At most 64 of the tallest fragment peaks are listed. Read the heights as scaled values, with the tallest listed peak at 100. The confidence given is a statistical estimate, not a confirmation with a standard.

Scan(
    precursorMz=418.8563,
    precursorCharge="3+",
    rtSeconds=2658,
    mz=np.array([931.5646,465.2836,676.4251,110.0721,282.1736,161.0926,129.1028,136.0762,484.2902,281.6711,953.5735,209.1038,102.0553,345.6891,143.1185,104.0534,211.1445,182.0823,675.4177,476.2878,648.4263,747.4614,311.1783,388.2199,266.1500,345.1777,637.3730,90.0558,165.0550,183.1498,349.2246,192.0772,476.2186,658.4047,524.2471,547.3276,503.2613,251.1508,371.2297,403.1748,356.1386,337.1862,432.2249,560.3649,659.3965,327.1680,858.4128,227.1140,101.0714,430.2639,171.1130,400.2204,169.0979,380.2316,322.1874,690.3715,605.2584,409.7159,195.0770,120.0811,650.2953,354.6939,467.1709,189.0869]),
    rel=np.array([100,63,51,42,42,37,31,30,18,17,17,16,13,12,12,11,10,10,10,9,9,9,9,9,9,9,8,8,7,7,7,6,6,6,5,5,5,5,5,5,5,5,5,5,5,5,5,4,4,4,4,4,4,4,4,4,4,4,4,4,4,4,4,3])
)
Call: KSEMEM[Oxidation]AHLY (prob. 99%)
Modified residues: oxidation on M6 | Formula: C53H83N13O18S2 | Theoretical neutral mass: 1253.5420 Da | Precursor mass error: +4.0 ppm | Share of listed intensity explained: 18% | Cleavages seen: 6 of 9 | Species: Homo sapiens | Neutral mass: 1253.547 Da
Fragment assignments: 182.0823 y1, 432.2249 y3, 503.2613 y4, 650.2953 y5, 345.1777 b3, 476.2186 b4, 605.2584 b5, 327.1680 b3-H2O, 102.0553 immonium E, 104.0534 immonium M, 110.0721 immonium H, 136.0762 immonium Y

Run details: The material is from Homo sapiens. Sample details: extract: MHC class I immunoprecipitated peptides. Protease treatment was omitted before the peptides were measured. Data were collected on orbitrap.